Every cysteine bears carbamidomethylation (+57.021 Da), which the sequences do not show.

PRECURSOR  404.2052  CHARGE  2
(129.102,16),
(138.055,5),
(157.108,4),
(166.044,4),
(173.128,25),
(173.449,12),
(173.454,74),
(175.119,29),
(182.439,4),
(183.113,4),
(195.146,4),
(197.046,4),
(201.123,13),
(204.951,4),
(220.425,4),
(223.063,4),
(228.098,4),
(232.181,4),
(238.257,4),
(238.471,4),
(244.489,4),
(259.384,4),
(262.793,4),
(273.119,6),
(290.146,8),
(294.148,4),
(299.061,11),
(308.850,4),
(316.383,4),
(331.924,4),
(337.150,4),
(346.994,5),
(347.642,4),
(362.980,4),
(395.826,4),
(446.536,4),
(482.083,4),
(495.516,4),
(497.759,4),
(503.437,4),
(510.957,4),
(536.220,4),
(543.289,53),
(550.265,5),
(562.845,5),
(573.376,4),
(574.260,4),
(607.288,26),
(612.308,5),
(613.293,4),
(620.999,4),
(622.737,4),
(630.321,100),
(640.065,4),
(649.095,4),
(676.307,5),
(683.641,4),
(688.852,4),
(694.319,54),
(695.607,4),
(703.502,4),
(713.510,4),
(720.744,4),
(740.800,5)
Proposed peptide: ISGM[+15.9949]IDR
Match probability: 0.99
Monoisotopic mass: 806.3956 Da; Intensity explained: 52%; Protein: histidine kinase (SMUL_2598, A0AA86ANM5); Stretches of unproven order: M4-I5
What each peak is: 175.119 -> y(1); 290.146 -> y(2); 550.265 -> y(4); 607.288 -> y(5); 694.319 -> y(6); 201.123 -> b(2); 157.108 -> y(1)-H2O; 273.119 -> y(2)-NH3; 543.289 -> y(5)-CH4SO; 630.321 -> y(6)-CH4SO; 676.307 -> y(6)-H2O; 183.113 -> b(2)-H2O; 173.128 -> a(2)

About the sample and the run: The study's record names Sulfurospirillum multivorans and Sulfurospirillum cavolei NBRC 109482. The sample: material: cells; extract: crude extract, short SDS gel cleanup. Proteolysis was carried out with trypsin. These are HCD spectra acquired on Orbitrap Fusion.